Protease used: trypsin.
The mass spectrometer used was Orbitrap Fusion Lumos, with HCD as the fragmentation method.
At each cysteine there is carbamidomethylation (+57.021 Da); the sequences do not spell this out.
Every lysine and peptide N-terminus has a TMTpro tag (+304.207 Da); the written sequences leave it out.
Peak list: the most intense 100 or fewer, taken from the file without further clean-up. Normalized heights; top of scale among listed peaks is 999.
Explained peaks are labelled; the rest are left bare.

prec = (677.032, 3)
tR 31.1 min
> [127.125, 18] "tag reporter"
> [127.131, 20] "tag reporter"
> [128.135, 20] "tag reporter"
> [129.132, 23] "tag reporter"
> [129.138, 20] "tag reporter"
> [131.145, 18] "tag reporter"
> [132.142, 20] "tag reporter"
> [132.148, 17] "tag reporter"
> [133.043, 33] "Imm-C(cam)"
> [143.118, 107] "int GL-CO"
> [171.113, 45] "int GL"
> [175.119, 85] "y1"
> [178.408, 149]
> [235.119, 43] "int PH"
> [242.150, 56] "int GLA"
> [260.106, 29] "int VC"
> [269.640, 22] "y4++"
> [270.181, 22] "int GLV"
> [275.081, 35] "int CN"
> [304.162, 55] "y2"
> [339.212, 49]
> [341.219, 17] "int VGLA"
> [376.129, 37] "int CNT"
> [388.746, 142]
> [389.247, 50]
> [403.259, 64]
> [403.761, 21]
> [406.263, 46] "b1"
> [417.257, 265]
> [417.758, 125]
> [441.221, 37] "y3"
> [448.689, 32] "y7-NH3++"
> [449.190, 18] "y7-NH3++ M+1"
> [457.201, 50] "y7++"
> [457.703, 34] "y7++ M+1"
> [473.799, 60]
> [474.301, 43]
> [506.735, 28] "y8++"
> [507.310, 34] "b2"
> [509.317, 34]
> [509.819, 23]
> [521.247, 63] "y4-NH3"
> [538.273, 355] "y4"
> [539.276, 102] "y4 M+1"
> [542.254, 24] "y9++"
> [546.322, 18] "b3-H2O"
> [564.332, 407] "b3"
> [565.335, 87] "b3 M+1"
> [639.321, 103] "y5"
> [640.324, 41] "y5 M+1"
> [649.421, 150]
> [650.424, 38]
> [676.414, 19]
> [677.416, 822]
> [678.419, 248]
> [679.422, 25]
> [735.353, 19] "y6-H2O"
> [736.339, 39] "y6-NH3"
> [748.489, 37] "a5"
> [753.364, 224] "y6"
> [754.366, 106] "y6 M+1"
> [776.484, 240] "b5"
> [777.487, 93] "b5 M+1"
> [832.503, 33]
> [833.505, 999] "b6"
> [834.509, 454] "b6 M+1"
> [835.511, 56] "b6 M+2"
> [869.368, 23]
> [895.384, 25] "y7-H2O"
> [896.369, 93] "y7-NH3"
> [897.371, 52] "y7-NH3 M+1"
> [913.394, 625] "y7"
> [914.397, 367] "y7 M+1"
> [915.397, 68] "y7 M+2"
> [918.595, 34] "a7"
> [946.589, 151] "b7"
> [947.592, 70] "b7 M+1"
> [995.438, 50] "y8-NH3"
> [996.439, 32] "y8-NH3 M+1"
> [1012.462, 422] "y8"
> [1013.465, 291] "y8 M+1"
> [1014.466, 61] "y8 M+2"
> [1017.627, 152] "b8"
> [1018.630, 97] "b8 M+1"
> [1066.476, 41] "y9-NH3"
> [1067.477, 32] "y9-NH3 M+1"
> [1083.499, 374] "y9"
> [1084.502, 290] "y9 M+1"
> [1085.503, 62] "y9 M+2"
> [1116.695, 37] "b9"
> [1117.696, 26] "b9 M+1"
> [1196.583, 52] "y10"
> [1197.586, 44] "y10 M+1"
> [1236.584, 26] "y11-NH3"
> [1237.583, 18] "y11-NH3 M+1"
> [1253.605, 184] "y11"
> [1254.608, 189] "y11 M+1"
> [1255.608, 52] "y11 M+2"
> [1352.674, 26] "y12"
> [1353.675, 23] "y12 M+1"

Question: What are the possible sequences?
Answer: TTGLVGLAVCNTPHER [99%]

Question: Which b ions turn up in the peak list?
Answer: b1, b2, b3, b5, b6, b7, b8 and b9.